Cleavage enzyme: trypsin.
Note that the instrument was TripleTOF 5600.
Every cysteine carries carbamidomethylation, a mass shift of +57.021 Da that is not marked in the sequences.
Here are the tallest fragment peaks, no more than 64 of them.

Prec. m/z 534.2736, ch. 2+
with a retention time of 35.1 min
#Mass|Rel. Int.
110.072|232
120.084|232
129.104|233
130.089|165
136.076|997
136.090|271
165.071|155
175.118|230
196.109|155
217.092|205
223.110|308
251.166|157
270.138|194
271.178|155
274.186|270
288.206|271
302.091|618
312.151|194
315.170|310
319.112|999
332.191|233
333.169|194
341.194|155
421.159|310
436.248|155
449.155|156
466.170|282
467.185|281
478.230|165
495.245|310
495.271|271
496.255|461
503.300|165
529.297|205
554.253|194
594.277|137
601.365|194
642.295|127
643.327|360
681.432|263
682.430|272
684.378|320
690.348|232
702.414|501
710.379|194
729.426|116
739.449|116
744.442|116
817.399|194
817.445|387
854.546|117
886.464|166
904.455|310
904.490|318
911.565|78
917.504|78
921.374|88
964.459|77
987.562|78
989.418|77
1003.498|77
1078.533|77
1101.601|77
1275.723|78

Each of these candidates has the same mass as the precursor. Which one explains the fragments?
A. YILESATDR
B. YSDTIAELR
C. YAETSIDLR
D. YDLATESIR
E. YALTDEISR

B, that is, YSDTIAELR.

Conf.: very strong, 99%
Annotation: 136.076 imm Y, 175.118 y1, 223.110 a2, 271.178 y2-NH3, 288.206 y2, 467.185 b4, 601.365 y5, 702.414 y6, 817.445 y7, 886.464 y8-H2O, 904.490 y8